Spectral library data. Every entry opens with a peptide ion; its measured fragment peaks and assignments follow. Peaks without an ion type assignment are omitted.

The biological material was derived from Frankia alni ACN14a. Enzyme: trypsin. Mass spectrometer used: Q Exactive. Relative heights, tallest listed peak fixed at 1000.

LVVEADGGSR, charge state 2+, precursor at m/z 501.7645
(72.082 360) "imm. V"
(86.097 621) "imm. L/I"
(102.055 32) "imm. E"
(112.087 31) "imm. R-NH3"
(129.113 11) "imm. R"
(157.108 11) "y1-H2O"
(158.092 27) "y1-NH3"
(171.149 74) "int(VV-CO)"
(175.119 208) "y1"
(185.165 1000) "a2"
(199.144 47) "int(VV)"
(201.123 178) "int(VE-CO)"
(213.160 634) "b2"
(229.118 199) "int(VE)"
(300.155 30) "int(VEA)"
(312.228 44) "b3"
(319.174 16) "y3"
(376.194 414) "y4"
(441.270 11) "b4"
(491.219 132) "y5"
(562.259 407) "y6"
(673.286 56) "y7-H2O"
(691.301 450) "y7"
(772.358 13) "y8-H2O"
(773.341 15) "y8-NH3"
(790.370 750) "y8"
(889.442 49) "y9"
Chance of being right: 99%

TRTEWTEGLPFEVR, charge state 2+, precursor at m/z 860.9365
(120.081 51) "imm. F"
(158.092 64) "y1-NH3"
(171.112 56) "int(GL)"
(175.119 646) "y1"
(217.134 55) "int(PF-CO)"
(241.130 222) "b2-NH3"
(245.129 64) "int(PF)"
(257.160 76) "y2-NH3"
(258.156 105) "b2"
(274.187 1000) "y2"
(342.177 51) "b3-NH3"
(374.170 146) "int(PFE)"
(471.220 91) "b4-NH3"
(488.246 186) "b4"
(586.294 52) "b10²⁺"
(630.325 134) "y5-NH3"
(647.352 309) "y5"
(760.433 60) "y6"
(810.405 63) "y13²⁺"
(817.458 432) "y7"
(851.930 352) "p-H2O²⁺"
(904.416 284) "b7"
(946.493 144) "y8"
(961.442 94) "b8"
(1047.545 260) "y9"
(1057.497 53) "b9-NH3"
(1074.520 397) "b9"
(1233.629 306) "y10"
(1318.649 82) "b11"
(1362.675 83) "y11"
(1447.687 680) "b12"
(1463.718 236) "y12"
Chance of being right: 99%

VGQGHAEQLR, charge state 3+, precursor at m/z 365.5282
(84.045 77) "imm. E-H2O"
(86.097 121) "imm. L/I"
(110.072 876) "imm. H"
(112.087 206) "imm. R-NH3"
(129.103 123) "a2"
(157.097 91) "b2"
(157.109 92) "y1-H2O"
(158.092 181) "y1-NH3"
(167.093 154) "int(GH-CO)"
(175.119 1000) "y1"
(186.087 230) "int(GQ)"
(195.088 246) "int(GH)"
(288.203 421) "y2"
(377.203 503) "y6²⁺"
(380.168 93) "int(GQGH)"
(405.714 393) "y7²⁺"
(416.264 112) "y3"
(460.739 153) "b9²⁺"
(489.743 160) "y9-NH3²⁺"
(498.253 550) "y9²⁺"
(545.305 287) "y4"
(616.341 692) "y5"
(753.405 202) "y6"
(810.421 384) "y7"
Chance of being right: 99%